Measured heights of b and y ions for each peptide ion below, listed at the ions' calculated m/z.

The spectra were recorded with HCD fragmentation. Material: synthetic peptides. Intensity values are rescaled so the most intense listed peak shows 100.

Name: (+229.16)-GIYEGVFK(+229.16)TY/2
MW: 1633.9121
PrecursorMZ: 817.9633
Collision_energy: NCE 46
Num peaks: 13
182.081 1 y(1)
287.192 100 b(1)
400.276 64 b(2)
563.339 29 b(3)
640.387 8 y(3)
692.382 32 b(4)
749.403 47 b(5)
787.455 9 y(4)
848.472 14 b(6)
886.524 1 y(5)
943.545 3 y(6)
995.540 4 b(7)
1072.588 2 y(7)

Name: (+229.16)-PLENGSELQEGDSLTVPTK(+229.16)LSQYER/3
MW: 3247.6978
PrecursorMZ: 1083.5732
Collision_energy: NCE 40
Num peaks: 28
175.119 33 y(1)
304.162 4 y(2)
440.307 30 b(2)
467.225 9 y(3)
569.350 40 b(3)
675.883 35 y(9)++
682.315 14 y(5)
683.393 23 b(4)
725.417 7 y(10)++
740.414 22 b(5)
775.941 5 y(11)++
795.400 14 y(6)
827.446 29 b(6)
832.483 3 y(12)++
875.999 9 y(13)++
956.489 100 b(7)
1069.573 43 b(8)
1152.657 6 y(7)
1197.631 28 b(9)
1253.705 9 y(8)
1326.674 9 b(10)
1350.758 80 y(9)
1383.695 4 b(11)
1449.826 7 y(10)
1498.722 7 b(12)
1550.874 11 y(11)
1663.958 3 y(12)
1750.990 3 y(13)

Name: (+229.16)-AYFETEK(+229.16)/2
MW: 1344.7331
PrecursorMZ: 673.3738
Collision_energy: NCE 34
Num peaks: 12
301.207 100 b(1)
376.276 59 y(1)
464.271 61 b(2)
505.318 23 y(2)
606.366 53 y(3)
611.339 40 b(3)
735.409 37 y(4)
740.382 55 b(4)
841.429 20 b(5)
882.477 64 y(5)
970.472 34 b(6)
1045.540 74 y(6)

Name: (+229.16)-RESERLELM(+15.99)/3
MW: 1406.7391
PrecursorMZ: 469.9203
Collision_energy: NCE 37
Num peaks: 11
166.053 62 y(1)
193.639 24 b(1)++
258.161 19 b(2)++
301.677 5 b(3)++
366.198 29 b(4)++
386.271 5 b(1)
444.248 38 b(5)++
500.790 10 b(6)++
565.312 100 b(7)++
621.854 48 b(8)++
731.389 19 b(4)

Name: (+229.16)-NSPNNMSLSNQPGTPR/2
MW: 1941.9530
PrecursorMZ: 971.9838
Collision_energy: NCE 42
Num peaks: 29
175.119 24 y(1)
272.172 38 y(2)
344.213 100 b(1)
373.219 4 y(3)
430.241 6 y(4)
431.245 59 b(2)
527.294 48 y(5)
528.298 9 b(3)
594.296 1 y(11)++
642.341 20 b(4)
655.352 14 y(6)
708.338 3 y(13)++
756.384 43 b(5)
769.395 8 y(7)
856.427 15 y(8)
887.424 19 b(6)
969.511 9 y(9)
974.456 20 b(7)
1056.543 16 y(10)
1087.540 7 b(8)
1174.572 5 b(9)
1187.584 9 y(11)
1288.615 7 b(10)
1301.627 6 y(12)
1415.670 4 y(13)
1512.722 14 y(14)
1513.727 8 b(12)
1599.754 4 y(15)
1768.849 2 b(15)

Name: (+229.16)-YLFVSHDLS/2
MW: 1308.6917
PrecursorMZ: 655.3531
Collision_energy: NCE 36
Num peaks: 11
110.071 72 Imm-H
393.234 14 b(1)
471.220 6 y(4)
488.776 13 b(6)++
506.318 27 b(2)
546.290 100 b(7)++
558.252 3 y(5)
602.832 4 b(8)++
653.386 55 b(3)
752.454 46 b(4)
839.486 55 b(5)

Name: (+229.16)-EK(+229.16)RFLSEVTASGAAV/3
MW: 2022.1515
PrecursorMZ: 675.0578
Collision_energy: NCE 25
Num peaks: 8
118.086 14 y(1)
189.123 38 y(2)
774.961 5 b(9)++
810.480 14 b(10)++
853.996 14 b(11)++
882.506 43 b(12)++
918.025 100 b(13)++
953.544 38 b(14)++

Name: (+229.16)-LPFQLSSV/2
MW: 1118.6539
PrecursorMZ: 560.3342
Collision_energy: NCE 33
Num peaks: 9
118.086 7 y(1)
205.118 34 y(2)
292.150 8 y(3)
343.254 53 b(1)
440.307 6 b(2)
587.375 56 b(3)
715.434 100 b(4)
828.518 25 b(5)
915.550 17 b(6)

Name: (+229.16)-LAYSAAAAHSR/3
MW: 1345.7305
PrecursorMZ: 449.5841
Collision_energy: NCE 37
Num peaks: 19
175.119 67 y(1)
200.109 40 y(3)++
235.627 28 y(4)++
262.151 28 y(2)
271.146 18 y(5)++
306.664 14 y(6)++
343.254 35 b(1)
399.210 48 y(3)
414.291 100 b(2)
470.247 75 y(4)
541.284 95 y(5)
577.355 70 b(3)
612.321 68 y(6)
664.387 78 b(4)
683.358 20 y(7)
735.424 57 b(5)
770.390 12 y(8)
806.461 21 b(6)
877.498 6 b(7)

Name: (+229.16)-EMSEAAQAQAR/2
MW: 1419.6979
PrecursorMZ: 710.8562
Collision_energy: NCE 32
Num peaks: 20
175.119 72 y(1)
246.156 12 y(2)
359.213 99 b(1)
374.215 9 y(3)
445.252 14 y(4)
490.253 46 b(2)
573.310 14 y(5)
577.285 20 b(3)
644.347 21 y(6)
706.328 69 b(4)
715.385 59 y(7)
777.365 64 b(5)
844.427 25 y(8)
848.402 62 b(6)
931.459 69 y(9)
976.461 64 b(7)
1047.498 48 b(8)
1062.500 100 y(10)
1175.556 32 b(9)
1246.594 39 b(10)

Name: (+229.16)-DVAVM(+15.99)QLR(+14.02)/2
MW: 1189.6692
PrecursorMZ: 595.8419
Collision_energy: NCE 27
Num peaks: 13
189.135 100 y(1)
302.219 6 y(2)
345.197 72 b(1)
430.277 5 y(3)
444.266 34 b(2)
515.303 34 b(3)
577.313 4 y(4)
614.371 41 b(4)
676.381 4 y(5)
747.418 9 y(6)
846.487 13 y(7)
889.465 15 b(6)
1002.549 20 b(7)

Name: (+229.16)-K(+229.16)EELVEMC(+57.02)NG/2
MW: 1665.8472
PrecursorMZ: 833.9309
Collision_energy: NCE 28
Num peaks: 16
190.082 6 y(2)
350.113 28 y(3)
481.153 9 y(4)
529.337 40 b(5)++
587.428 6 b(1)
593.858 100 b(6)++
610.196 4 y(5)
659.378 57 b(7)++
709.264 2 y(6)
739.393 52 b(8)++
796.415 42 b(9)++
845.513 8 b(3)
958.597 12 b(4)
1057.666 18 b(5)
1186.708 24 b(6)
1317.749 13 b(7)

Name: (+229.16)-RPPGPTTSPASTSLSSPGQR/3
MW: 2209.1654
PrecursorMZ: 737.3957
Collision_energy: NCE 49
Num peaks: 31
175.119 100 y(1)
229.130 5 y(4)++
242.166 5 b(2)++
290.692 3 b(3)++
303.178 10 y(2)
319.203 19 b(4)++
360.199 12 y(3)
367.729 9 b(5)++
386.271 59 b(1)
418.253 10 b(6)++
457.252 72 y(4)
468.777 10 b(7)++
512.293 28 b(8)++
544.284 25 y(5)
560.819 7 b(9)++
594.304 7 y(12)++
596.338 14 b(10)++
631.316 44 y(6)
637.398 12 b(4)
639.854 9 b(11)++
690.378 5 b(12)++
744.400 15 y(7)
831.432 25 y(8)
835.499 5 b(6)
932.480 8 y(9)
936.546 6 b(7)
1019.512 20 y(10)
1023.578 12 b(8)
1090.549 16 y(11)
1187.601 15 y(12)
1274.634 3 y(13)